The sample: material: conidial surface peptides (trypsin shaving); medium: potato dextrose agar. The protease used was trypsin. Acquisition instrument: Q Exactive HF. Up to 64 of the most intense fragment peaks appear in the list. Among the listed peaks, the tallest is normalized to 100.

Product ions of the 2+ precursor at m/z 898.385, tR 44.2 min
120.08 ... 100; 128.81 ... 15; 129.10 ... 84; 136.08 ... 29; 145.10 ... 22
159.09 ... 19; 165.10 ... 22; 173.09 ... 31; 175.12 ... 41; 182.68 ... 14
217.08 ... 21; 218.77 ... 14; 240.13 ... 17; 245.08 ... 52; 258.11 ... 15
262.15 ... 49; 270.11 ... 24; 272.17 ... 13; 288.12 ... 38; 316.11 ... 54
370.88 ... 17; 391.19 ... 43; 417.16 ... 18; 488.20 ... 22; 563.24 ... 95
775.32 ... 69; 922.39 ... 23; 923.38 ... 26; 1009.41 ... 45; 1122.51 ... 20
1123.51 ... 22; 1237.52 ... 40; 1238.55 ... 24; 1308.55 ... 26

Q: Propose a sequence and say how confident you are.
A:
- TADEAADLSFPDGDESR | 99%

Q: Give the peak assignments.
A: 120.08 [immonium F], 145.10 [a2], 173.09 [b2], 175.12 [y1], 217.08 [internal-ES], 245.08 [internal-DE], 258.11 [internal-AAD], 262.15 [y2], 270.11 [b3-H2O], 288.12 [b3], 316.11 [internal-ADE], 391.19 [y3], 417.16 [b4], 488.20 [b5], 563.24 [y5], 775.32 [y7], 922.39 [y8], 923.38 [y8+i], 1009.41 [y9], 1122.51 [y10], 1123.51 [y10+i], 1237.52 [y11], 1308.55 [y12]

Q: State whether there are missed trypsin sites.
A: None present.

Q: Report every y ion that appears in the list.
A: y1, y2, y3, y5, y7, y8, y9, y10, y11 and y12.